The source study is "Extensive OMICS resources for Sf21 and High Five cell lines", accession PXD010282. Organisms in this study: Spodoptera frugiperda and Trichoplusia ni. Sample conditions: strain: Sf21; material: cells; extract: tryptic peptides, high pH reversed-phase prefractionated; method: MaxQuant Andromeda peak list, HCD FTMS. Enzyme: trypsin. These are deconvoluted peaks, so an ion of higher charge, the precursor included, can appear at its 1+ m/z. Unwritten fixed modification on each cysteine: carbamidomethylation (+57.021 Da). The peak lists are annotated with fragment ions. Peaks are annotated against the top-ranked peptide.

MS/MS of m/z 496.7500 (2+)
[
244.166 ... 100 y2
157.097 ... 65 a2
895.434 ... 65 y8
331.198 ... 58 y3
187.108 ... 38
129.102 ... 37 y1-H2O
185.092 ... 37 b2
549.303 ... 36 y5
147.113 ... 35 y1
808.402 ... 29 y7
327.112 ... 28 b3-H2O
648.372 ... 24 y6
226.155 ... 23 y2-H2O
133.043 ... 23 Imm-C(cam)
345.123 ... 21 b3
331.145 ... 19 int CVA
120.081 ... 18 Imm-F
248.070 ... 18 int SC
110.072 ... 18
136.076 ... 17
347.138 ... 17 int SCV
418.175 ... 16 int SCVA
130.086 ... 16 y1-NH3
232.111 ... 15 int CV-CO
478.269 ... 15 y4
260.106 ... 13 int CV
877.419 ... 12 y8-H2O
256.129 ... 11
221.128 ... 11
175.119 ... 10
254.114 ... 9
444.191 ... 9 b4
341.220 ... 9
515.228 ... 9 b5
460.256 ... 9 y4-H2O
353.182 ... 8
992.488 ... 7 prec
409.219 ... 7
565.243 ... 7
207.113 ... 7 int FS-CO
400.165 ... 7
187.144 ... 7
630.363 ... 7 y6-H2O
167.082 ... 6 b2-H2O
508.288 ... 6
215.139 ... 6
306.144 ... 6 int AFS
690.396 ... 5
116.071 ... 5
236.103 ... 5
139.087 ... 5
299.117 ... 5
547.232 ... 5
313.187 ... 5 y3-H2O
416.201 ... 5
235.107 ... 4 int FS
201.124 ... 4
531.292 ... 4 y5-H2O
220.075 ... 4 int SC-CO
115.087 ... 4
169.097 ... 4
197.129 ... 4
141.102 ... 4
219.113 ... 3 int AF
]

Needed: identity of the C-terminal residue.
Lysine, i.e. K.

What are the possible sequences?
PSCVAFSPK
Match confidence: 90%
Also possible: none

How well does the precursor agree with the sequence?
The calculated m/z comes out at 496.7471, for an error of +5.8 ppm.

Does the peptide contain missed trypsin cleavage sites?
It has none.